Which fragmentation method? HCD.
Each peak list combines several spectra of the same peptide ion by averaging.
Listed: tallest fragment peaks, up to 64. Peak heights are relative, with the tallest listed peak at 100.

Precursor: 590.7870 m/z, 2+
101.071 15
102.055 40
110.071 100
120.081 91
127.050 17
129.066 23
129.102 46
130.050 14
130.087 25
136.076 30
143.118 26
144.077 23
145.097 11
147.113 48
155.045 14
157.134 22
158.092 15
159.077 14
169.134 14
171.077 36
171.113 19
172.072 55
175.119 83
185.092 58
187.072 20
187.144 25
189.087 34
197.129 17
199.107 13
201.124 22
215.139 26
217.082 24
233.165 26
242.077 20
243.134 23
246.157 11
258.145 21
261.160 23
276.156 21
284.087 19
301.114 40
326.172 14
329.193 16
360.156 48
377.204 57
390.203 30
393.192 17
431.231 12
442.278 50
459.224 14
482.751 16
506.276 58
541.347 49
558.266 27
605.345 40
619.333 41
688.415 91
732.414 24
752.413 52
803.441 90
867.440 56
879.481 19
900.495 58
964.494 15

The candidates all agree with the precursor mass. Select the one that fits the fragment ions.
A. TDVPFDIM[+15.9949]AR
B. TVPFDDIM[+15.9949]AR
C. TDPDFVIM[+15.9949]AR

C
The b and y ions that match come to 7 for A, 5 for B and 10 for C.

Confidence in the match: 99%
Peak annotations: 120.081 -> imm F; 158.092 -> y1-NH3+; 175.119 -> y1+; 189.087 -> a2+; 217.082 -> b2+; 246.157 -> y2+; 329.193 -> y3-CH4SO+; 360.156 -> internal-PDF; 393.192 -> y3+; 431.231 -> internal-VIM[+15.9949]A; 442.278 -> y4-CH4SO+; 459.224 -> internal-PDFV; 482.751 -> y8++; 506.276 -> y4+; 541.347 -> y5-CH4SO+; 605.345 -> y5+; 688.415 -> y6-CH4SO+; 752.413 -> y6+; 803.441 -> y7-CH4SO+; 867.440 -> y7+; 900.495 -> y8-CH4SO+; 964.494 -> y8+